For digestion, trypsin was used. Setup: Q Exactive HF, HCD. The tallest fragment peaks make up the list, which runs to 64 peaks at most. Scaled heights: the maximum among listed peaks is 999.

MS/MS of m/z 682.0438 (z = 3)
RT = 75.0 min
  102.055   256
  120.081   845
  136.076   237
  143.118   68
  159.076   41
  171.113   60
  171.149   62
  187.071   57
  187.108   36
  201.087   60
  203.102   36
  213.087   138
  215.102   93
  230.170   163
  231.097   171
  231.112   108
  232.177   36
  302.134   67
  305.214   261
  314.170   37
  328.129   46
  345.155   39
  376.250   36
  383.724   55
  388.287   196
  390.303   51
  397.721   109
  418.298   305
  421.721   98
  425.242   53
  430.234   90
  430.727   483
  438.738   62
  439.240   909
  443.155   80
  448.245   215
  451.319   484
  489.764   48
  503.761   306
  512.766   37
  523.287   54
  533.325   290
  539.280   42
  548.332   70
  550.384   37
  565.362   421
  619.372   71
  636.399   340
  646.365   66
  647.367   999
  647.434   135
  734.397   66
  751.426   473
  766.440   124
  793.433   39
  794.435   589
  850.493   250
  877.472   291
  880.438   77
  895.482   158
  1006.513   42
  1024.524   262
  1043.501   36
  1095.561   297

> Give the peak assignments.
451.319 [y1 +K[TMTpro]] | 565.362 [y2 +N] | 636.399 [y3 +A] | 751.426 [y4 +D] | 850.493 [y5 +V] | 418.298 [b1 +[TMTpro]-I] | 533.325 [b2 +D] | 647.367 [b3 +N] | 794.435 [b4 +F] | 895.482 [b5 +T] | 1024.524 [b6 +E] | 1095.561 [b7 +A] | 548.332 [y2-17] | 734.397 [y4-17] | 877.472 [b5-18] | 1006.513 [b6-18] | 390.303 [a1] | 619.372 [a3] | 766.440 [a4] | 143.118 [int. AV-28] | 159.076 [int. DA-28] | 171.113 [int. AV] | 187.071 [int. DA] | 187.108 [int. VD-28] | 201.087 [int. EA] | 203.102 [int. TE-28] | 213.087 [int. TE-18] | 215.102 [int. VD] | 231.097 [int. TE] | 302.134 [int. TEA] | 314.170 [int. VVD] | 102.055 [imm(E)] | 120.081 [imm(F)] | 305.214 [tag ion]

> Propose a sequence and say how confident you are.
* [TMTpro]-IDNFTEAVVDANK[TMTpro]	secure

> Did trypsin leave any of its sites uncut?
Zero.